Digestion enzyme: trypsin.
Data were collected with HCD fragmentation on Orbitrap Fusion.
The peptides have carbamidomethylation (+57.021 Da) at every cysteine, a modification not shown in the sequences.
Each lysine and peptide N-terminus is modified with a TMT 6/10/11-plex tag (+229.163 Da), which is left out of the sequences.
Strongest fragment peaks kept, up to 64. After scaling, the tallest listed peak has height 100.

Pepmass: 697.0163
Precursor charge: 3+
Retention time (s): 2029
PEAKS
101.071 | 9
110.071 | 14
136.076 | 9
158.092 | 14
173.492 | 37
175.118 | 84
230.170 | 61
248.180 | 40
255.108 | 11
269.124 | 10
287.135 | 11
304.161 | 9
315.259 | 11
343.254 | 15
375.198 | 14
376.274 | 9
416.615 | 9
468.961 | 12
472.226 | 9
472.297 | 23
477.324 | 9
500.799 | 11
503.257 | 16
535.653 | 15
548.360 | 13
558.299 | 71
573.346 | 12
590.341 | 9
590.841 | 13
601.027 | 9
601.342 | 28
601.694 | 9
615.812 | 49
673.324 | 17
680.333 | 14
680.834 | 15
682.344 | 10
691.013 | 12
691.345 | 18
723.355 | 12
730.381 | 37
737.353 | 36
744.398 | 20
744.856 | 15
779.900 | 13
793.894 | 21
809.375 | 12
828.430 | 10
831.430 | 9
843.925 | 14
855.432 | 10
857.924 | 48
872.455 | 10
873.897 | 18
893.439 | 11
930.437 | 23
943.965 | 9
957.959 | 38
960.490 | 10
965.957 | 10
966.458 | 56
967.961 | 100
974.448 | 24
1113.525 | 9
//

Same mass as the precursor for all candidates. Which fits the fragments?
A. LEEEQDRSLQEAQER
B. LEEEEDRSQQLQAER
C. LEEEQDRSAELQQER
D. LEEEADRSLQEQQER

Option B: LEEEEDRSQQLQAER.

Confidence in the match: almost certain
Matched peaks:
| m/z | ion |
|---|---|
| 101.071 | immonium Q |
| 158.092 | y_1-NH3 |
| 175.118 | y_1 |
| 230.170 | whole tag |
| 287.135 | y_2-NH3 |
| 304.161 | y_2 |
| 315.259 | a_1 |
| 343.254 | b_1 |
| 375.198 | y_3 |
| 472.297 | b_2 |
| 503.257 | y_4 |
| 558.299 | y_9++ |
| 573.346 | a_3 |
| 601.342 | b_3 |
| 615.812 | y_10++ |
| 673.324 | b_9++ |
| 680.333 | y_11++ |
| 680.834 | y_11++ isotope |
| 691.013 | precursor-H2O+++ |
| 691.345 | precursor-NH3+++ |
| 730.381 | b_4 |
| 737.353 | b_10++ |
| 744.398 | y_6 |
| 744.856 | y_12++ |
| 793.894 | b_11++ |
| 809.375 | y_13++ |
| 855.432 | y_7-NH3 |
| 857.924 | b_12++ |
| 872.455 | y_7 |
| 873.897 | y_14++ |
| 893.439 | b_13++ |
| 957.959 | b_14++ |
| 974.448 | b_6 |
| 1113.525 | b_7-NH3 |